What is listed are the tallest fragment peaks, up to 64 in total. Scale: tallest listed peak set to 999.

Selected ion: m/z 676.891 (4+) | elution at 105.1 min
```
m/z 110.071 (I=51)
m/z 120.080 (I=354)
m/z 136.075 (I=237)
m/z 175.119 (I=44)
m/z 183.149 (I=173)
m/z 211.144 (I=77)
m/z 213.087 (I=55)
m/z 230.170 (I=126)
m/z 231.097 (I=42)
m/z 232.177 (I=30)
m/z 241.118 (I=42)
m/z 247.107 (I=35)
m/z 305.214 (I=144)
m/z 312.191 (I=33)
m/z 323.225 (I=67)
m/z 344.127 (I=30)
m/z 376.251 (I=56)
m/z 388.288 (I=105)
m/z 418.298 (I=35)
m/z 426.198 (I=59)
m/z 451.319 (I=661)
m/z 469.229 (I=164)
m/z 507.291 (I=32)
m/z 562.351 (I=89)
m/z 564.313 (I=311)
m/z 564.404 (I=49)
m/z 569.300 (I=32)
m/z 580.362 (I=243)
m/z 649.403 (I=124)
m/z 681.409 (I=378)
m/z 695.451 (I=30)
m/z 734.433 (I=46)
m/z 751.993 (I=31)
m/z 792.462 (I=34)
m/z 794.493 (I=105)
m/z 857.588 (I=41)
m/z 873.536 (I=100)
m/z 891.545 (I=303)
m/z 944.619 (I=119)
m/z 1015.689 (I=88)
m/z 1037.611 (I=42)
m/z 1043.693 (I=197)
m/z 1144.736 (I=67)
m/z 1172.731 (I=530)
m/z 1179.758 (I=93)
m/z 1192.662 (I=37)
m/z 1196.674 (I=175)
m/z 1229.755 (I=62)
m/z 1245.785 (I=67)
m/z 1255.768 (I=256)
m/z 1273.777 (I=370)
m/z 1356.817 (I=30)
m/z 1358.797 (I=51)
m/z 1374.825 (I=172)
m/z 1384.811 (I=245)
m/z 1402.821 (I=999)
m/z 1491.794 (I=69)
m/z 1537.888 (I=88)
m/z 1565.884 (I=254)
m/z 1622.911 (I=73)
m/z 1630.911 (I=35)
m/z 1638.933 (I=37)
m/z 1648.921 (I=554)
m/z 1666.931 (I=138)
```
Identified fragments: y(1) +K[+304.2071] (451.32); y(2) +E (580.36); y(3) +T (681.41); y(4) +L (794.49); y(5) +P (891.55); b(5) (857.59); b(6) +S (944.62); b(7) +V (1043.69); b(8) +E (1172.73); b(9) +T (1273.78); b(10) +E (1402.82); b(11) +Y (1565.88); b(12) +T (1666.93); y(2)-H2O (562.35); y(5)-H2O (873.54); b(9)-H2O (1255.77); b(10)-H2O (1384.81); b(12)-H2O (1648.92); a(7) (1015.69); a(8) (1144.74); a(9) (1245.79); a(10) (1374.83); a(11) (1537.89); a(12) (1638.93); int(PL-CO) (183.15); int(PL) (211.14); int(ET-H2O) (213.09); int(ET) (231.10); int(PLT) (312.19); immonium F (120.08); immonium Y (136.08); whole tag (305.21)
Putative peptide: [+304.2071]-RVLALSVETEYTFPLTEK[+304.2071]
Certainty: 99%
Explained intensity: 77% | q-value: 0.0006 | Species: Mus musculus | Precursor neutral mass: 2703.535 Da

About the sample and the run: The sample under study is from Mus musculus. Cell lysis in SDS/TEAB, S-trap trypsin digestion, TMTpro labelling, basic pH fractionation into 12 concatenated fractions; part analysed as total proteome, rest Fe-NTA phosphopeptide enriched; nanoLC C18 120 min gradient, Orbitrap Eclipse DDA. Conditions of this sample: material: chondrocytes; extract: total protein (unenriched); fraction: 12. The protease used was trypsin.